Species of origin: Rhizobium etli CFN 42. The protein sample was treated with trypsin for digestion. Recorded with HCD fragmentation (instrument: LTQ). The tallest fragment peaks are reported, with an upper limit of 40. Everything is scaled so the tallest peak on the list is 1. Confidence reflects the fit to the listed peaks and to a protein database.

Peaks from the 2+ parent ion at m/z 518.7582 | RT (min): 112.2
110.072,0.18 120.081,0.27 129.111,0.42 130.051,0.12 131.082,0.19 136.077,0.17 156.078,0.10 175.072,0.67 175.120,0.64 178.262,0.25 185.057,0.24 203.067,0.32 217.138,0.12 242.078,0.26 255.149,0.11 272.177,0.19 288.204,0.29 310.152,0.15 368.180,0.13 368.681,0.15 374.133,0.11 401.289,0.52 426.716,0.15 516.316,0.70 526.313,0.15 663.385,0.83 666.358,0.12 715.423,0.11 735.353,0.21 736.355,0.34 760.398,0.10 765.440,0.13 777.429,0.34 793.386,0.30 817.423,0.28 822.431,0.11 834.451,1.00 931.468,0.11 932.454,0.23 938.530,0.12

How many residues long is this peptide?
9 residues long.

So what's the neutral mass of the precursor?
The neutral mass is 1035.502 Da, from (m/z − 1.00728) × 2.

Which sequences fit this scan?
DSGNFDLLR
ID confidence: 99%
Runners-up: none

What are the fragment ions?
175.12 y1, 288.20 y2, 401.29 y3, 516.32 y4, 663.39 y5, 777.43 y6, 834.45 y7, 203.07 b2, 374.13 b4, 760.40 y6-NH3, 817.42 y7-NH3, 185.06 b2-H2O, 242.08 b3-H2O, 175.07 a2, 120.08 Imm-F

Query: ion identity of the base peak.
m/z 834.451 is labelled y7, which refers to the last 7 residues (GNFDLLR), charge 1+.

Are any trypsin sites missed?
No.

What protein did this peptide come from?
Lipid A 4'-phosphatase (lpxf, Q2KA78), residues 75 to 83.